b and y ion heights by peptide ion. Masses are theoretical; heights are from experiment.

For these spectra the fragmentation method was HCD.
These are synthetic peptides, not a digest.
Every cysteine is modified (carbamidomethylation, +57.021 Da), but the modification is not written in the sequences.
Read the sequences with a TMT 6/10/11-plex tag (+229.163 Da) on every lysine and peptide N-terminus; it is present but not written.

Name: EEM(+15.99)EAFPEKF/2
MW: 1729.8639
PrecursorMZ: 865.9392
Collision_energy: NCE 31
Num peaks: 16
359.213 21 b_1
488.255 23 b_2
523.344 24 y_2
635.291 3 b_3
652.387 3 y_3
749.440 100 y_4
764.333 9 b_4
783.400 12 b_9^2+
835.370 18 b_5
896.508 28 y_5
967.545 21 y_6
982.439 26 b_6
1096.588 14 y_7
1208.534 5 b_8
1243.623 3 y_8
1372.666 4 y_9

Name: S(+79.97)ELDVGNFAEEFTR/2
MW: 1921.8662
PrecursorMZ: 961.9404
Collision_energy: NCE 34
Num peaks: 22
175.119 59 y_1
276.167 13 y_2
397.169 50 b_1
423.235 46 y_3
526.211 17 b_2
552.278 57 y_4
639.295 36 b_3
681.320 14 y_5
752.357 20 y_6
754.322 94 b_4
853.391 38 b_5
899.426 24 y_7
910.412 7 b_6
1013.469 12 y_8
1024.455 13 b_7
1070.490 54 y_9
1169.559 100 y_10
1171.523 7 b_8
1242.561 7 b_9
1284.585 25 y_11
1397.670 16 y_12
1526.712 13 y_13

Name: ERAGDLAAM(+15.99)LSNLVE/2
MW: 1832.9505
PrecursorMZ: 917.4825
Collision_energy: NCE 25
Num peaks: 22
247.129 3 y_2
359.213 1 b_1
360.213 1 y_3
474.256 1 y_4
515.314 2 b_2
561.288 2 y_5
580.800 2 b_9^2+
637.342 4 b_10^2+
674.372 2 y_6
680.858 5 b_11^2+
737.880 34 b_12^2+
738.380 16 y_14^2+
758.399 16 b_5
794.422 93 b_13^2+
843.956 100 b_14^2+
871.484 2 b_6
942.521 4 b_7
1013.558 2 b_8
1076.566 4 y_10
1160.593 3 b_9
1273.677 2 b_10
1360.709 2 b_11

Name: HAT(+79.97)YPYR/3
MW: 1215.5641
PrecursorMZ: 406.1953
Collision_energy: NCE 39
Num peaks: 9
175.119 58 y_1
184.118 33 b_1^2+
218.121 14 y_3^2+
219.637 5 b_2^2+
338.182 30 y_2
367.229 100 b_1
435.235 92 y_3
438.266 23 b_2
598.298 12 y_4